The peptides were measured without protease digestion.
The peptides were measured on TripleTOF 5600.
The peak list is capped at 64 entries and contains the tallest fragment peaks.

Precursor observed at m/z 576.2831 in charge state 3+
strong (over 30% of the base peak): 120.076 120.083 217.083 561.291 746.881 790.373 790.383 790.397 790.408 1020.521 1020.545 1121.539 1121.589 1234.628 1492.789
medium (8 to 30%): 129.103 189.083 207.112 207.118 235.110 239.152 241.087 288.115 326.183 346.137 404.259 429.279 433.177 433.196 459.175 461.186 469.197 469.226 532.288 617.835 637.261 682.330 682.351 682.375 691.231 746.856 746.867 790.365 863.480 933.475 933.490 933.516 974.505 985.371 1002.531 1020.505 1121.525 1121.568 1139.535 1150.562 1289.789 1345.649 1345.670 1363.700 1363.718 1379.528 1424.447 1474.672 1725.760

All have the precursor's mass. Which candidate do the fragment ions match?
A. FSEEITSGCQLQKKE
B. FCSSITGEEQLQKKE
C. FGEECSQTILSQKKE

A fits best. Matched b and y ions: 15 for A, 4 for B and 4 for C.

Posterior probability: 0.99
Ion assignments: [(120.083, "imm. F"), (207.112, "a2"), (235.110, "b2"), (346.137, "b3-H2O"), (404.259, "y3"), (532.288, "y4"), (561.291, "y10^2"), (617.835, "y11^2"), (682.351, "y12^2"), (746.867, "y13^2"), (790.383, "y14^2"), (790.397, "b14^2"), (933.475, "y8"), (1002.531, "y9-H2O"), (1020.521, "y9"), (1121.568, "y10"), (1234.628, "y11"), (1345.670, "y12-H2O"), (1363.700, "y12"), (1474.672, "y13-H2O"), (1492.789, "y13")]